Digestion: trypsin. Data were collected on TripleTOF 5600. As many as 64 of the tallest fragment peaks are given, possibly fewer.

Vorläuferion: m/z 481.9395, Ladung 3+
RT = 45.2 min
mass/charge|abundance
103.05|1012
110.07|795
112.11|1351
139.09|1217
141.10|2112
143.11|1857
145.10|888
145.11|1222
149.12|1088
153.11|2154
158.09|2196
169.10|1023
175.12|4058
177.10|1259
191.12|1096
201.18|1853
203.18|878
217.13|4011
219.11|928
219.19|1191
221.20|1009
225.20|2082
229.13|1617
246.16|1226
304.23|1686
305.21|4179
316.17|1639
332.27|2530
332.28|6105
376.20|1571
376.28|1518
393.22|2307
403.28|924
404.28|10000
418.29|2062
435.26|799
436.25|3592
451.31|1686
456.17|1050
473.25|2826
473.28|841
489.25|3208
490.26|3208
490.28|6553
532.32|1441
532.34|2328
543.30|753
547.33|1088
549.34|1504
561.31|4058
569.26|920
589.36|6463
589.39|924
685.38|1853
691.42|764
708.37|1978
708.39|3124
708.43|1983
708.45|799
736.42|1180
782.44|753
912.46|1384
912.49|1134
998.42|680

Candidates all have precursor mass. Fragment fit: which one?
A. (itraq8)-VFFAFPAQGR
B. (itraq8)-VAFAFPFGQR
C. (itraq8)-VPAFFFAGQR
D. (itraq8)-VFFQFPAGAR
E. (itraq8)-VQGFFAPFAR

Select E ((itraq8)-VQGFFAPFAR). The matched b and y ions number 2 for A, 3 for B, 2 for C, 3 for D and 11 for E.

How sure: firm
Fragment ions: y1 175.12, y2 246.16, y3 393.22, y4 490.28, y5 561.31, y6 708.37, y8 912.46, b1 404.28, b2 532.34, b3 589.36, b4 736.42, y1-NH3 158.09, y2-NH3 229.13, y3-NH3 376.20, y4-NH3 473.25, a1 376.28, a4 708.43, internal FAP 316.17, whole tag 305.21